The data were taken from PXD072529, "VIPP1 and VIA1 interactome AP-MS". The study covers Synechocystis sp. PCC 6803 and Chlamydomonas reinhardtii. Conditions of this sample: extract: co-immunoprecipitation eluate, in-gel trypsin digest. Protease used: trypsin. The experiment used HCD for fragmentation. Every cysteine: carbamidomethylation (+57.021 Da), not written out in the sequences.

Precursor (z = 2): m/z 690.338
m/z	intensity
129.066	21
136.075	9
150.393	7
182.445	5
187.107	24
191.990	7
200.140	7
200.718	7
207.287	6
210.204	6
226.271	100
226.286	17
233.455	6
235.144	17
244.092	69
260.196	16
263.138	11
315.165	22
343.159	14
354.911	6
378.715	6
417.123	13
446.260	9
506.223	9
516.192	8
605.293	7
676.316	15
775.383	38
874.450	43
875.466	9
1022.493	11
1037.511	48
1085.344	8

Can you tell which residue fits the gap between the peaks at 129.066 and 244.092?
A difference of 115.026 is observed; it matches aspartate (D), residue mass 115.027.

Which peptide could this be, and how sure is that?
GADVYVVDDADLK
Match probability: 0.99

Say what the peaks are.
129.07: b2, 136.08: Y immonium, 235.14: int VY-CO, 244.09: b3, 260.20: y2, 263.14: int VY, 315.17: a4, 343.16: b4, 417.12: int DDAD, 446.26: y4, 506.22: b5, 605.29: b6, 676.32: y6, 775.38: y7, 874.45: y8, 1037.51: y9